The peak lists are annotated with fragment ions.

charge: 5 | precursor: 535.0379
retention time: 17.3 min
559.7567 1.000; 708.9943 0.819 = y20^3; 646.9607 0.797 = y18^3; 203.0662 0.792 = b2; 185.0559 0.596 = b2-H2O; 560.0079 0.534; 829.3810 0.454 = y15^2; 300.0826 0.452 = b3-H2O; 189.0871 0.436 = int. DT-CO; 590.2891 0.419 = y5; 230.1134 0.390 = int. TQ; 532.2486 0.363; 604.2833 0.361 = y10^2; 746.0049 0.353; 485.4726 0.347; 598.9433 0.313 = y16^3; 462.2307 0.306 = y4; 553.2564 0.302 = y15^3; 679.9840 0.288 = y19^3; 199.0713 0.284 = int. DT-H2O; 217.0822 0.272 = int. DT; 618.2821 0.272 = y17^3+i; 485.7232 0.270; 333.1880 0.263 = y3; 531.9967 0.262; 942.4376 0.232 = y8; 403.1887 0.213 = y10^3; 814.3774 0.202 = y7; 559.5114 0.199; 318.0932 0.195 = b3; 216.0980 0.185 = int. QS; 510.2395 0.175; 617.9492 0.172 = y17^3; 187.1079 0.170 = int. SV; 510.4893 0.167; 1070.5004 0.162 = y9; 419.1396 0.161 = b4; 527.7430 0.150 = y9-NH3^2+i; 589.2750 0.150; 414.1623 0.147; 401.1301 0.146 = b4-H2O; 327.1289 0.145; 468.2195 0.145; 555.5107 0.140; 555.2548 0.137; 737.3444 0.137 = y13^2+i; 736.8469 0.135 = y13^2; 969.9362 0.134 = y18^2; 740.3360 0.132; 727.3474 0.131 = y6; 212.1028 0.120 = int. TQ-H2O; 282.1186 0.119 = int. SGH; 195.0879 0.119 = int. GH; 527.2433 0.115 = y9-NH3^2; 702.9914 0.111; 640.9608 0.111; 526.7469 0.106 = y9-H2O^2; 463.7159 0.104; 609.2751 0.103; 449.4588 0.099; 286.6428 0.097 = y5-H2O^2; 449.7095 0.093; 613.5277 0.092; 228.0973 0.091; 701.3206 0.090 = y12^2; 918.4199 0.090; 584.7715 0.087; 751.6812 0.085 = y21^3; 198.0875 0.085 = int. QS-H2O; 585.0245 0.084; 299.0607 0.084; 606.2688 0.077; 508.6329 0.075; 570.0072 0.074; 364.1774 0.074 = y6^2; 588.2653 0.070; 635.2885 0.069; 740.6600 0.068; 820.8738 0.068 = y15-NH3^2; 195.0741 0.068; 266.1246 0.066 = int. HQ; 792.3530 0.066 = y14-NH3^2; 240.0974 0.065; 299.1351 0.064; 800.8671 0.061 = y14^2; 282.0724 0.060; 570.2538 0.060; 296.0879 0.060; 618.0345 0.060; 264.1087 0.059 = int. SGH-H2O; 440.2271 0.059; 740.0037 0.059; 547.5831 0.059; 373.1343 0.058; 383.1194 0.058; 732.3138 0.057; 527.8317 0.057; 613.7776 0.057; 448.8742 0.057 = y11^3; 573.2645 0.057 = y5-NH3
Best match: DSDTQSVSGHGQAGHHQQSHQESAR
Probability: 0.99
Modifications: none | Chemical formula: C104H159N41O43 | Matched intensity: 62% | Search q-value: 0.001 | Protein: Filaggrin (FLG, P20930) | Protein positions: 756-780

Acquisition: Sample organism: Homo sapiens. Sample details: material: reconstructed human epidermis; treatment: phthalic anhydride (13C). Digestion protease: trypsin. Acquired on Q Exactive HF.